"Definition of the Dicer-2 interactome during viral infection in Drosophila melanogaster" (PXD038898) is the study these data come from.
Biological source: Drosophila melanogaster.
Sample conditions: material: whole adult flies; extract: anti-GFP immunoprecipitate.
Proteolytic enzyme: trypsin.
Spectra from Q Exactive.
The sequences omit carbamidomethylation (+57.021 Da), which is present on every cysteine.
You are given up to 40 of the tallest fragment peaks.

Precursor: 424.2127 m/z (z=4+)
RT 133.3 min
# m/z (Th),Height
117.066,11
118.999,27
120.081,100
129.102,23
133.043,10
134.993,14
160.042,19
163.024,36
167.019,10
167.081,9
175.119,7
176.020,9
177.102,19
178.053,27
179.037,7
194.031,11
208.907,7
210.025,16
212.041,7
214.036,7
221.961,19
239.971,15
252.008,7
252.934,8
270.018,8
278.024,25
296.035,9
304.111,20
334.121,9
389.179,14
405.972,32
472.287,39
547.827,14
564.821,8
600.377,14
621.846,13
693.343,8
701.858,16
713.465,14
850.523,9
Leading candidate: SGFCNFMHLKPISR
Reliability: 0.99
Chemical formula: C75H116N22O19S2
Matched intensity: 37%
Source protein: Splicing factor U2af 38 kDa subunit (U2af38, Q94535)
Protein positions: 168-181
Organism: Drosophila melanogaster
Precursor neutral mass: 1692.822 Da
Stretches of unproven order: S1-F3, F6-M7, P11-S13
Assigned peaks:
mz,ion
117.07,a2
120.08,F immonium
133.04,C(cam) immonium
175.12,y1
472.29,y4
564.82,y9(2+)
600.38,y5
621.85,y10(2+)
693.34,y11-NH3(2+)
701.86,y11(2+)
713.47,y6
850.52,y7